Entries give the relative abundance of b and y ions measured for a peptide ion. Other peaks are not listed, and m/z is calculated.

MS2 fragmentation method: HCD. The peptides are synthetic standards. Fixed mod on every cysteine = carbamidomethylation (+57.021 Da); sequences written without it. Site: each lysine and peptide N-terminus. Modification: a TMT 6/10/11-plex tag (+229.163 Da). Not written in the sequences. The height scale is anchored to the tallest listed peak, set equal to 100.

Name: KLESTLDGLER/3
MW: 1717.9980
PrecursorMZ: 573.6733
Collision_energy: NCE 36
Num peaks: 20
175.119 43 y1
294.218 14 b1^2
304.162 2 y2
350.760 8 b2^2
415.281 31 b3^2
458.797 13 b4^2
474.267 78 y4
509.321 19 b5^2
565.863 18 b6^2
589.294 9 y5
623.376 100 b7^2
651.887 82 b8^2
702.378 6 y6
708.429 20 b9^2
772.950 26 b10^2
803.426 5 y7
890.458 13 y8
1019.500 7 y9
1132.584 8 y10
1302.767 1 b8

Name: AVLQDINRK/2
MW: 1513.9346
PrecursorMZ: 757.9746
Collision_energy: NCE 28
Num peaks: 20
301.207 91 b1
376.276 87 y1
380.256 17 y4^2
400.276 85 b2
437.769 5 y5^2
513.360 43 b3
532.377 8 y2
558.340 8 y7^2
570.340 11 b8^2
641.418 25 b4
646.420 10 y3
756.445 100 b5
759.504 93 y4
869.529 15 b6
874.531 19 y5
983.572 13 b7
1002.589 33 y6
1115.673 52 y7
1139.673 14 b8
1214.742 40 y8

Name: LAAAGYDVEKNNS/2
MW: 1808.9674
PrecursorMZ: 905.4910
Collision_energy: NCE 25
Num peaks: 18
343.254 86 b1
414.291 71 b2
485.328 100 b3
556.366 82 b4
613.387 36 b5
691.394 50 y4
738.927 39 b10^2
776.450 29 b6
795.948 46 b11^2
820.436 29 y5
852.970 79 b12^2
891.477 79 b7
919.505 93 y6
1119.588 25 b9
1254.616 39 y9
1325.653 18 y10
1396.691 21 y11
1467.728 25 y12

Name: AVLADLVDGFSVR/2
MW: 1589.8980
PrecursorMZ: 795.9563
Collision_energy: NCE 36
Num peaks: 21
175.119 18 y1
274.187 3 y2
301.207 32 b1
361.219 2 y3
400.276 32 b2
508.288 2 y4
513.360 20 b3
565.309 100 y5
584.397 11 b4
680.336 29 y6
699.424 43 b5
779.405 4 y7
812.508 20 b6
892.489 18 y8
911.576 11 b7
1007.516 4 y9
1026.603 16 b8
1078.553 6 y10
1083.625 2 b9
1191.637 6 y11
1290.705 5 y12

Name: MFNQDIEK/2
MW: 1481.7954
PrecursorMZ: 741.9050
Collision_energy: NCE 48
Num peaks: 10
361.211 100 b1
376.276 48 y1
505.318 23 y2
508.279 28 b2
618.402 13 y3
622.322 16 b3
733.429 5 y4
750.381 6 b4
865.408 29 b5
978.492 3 b6

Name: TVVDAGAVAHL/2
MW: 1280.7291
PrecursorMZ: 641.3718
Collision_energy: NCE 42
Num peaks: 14
269.161 96 y2
331.218 34 b1
340.198 18 y3
430.286 42 b2
439.266 2 y4
529.355 25 b3
567.325 1 y6
638.362 1 y7
644.382 75 b4
715.419 20 b5
772.440 85 b6
843.477 100 b7
942.546 25 b8
1013.583 12 b9

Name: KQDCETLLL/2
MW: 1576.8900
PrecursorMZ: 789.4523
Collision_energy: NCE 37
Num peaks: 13
132.102 2 y1
245.186 7 y2
495.776 14 b4^2
560.297 88 b5^2
587.428 7 b1
610.821 100 b6^2
667.363 25 b7^2
715.487 2 b2
723.905 4 b8^2
830.514 6 b3
990.544 1 b4
1119.587 5 b5
1220.635 4 b6

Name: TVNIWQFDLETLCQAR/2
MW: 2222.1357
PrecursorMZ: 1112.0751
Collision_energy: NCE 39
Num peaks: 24
175.119 18 y1
246.156 6 y2
331.218 57 b1
374.215 6 y3
430.286 33 b2
534.245 8 y4
544.329 100 b3
647.329 7 y5
657.413 48 b4
748.377 21 y6
843.493 20 b5
877.420 6 y7
971.551 13 b6
990.504 42 y8
1105.531 8 y9
1118.620 4 b7
1233.646 10 b8
1252.599 11 y10
1346.731 2 b9
1380.658 8 y11
1475.773 2 b10
1566.737 10 y12
1679.821 2 y13
1793.864 3 y14

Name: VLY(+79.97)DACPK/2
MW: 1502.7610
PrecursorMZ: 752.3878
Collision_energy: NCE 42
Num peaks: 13
329.239 69 b1
376.276 23 y1
442.323 31 b2
473.328 100 y2
633.359 12 y3
685.352 8 b3
704.396 23 y4
800.379 36 b4
819.423 5 y5
871.416 9 b5
1031.447 6 b6
1062.453 2 y6
1175.537 3 y7

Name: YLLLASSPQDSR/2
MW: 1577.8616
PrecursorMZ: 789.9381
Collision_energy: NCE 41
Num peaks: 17
175.119 18 y1
262.151 100 y2
377.178 3 y3
393.234 62 b1
506.318 51 b2
602.289 11 y5
619.402 44 b3
689.321 4 y6
732.486 23 b4
776.353 6 y7
803.523 13 b5
847.390 10 y8
890.555 6 b6
960.474 9 y9
977.587 1 b7
1073.559 7 y10
1186.643 6 y11

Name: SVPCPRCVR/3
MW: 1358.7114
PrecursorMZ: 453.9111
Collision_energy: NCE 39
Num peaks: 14
175.119 27 y1
274.187 3 y2
317.202 17 b1
344.190 7 y5^2
416.271 100 b2
434.218 10 y3
463.758 7 b6^2
472.731 18 y7^2
522.266 8 y8^2
543.773 7 b7^2
593.307 5 b8^2
673.354 6 b4
687.372 2 y5
944.455 2 y7

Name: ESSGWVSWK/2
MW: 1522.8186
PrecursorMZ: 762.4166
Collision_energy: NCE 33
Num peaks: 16
359.213 80 b1
376.276 100 y1
446.245 35 b2
533.277 26 b3
562.355 47 y2
590.298 31 b4
649.387 93 y3
748.456 32 y4
776.378 64 b5
875.446 45 b6
934.535 8 y5
962.478 24 b7
991.556 12 y6
1078.588 11 y7
1148.557 8 b8
1165.620 24 y8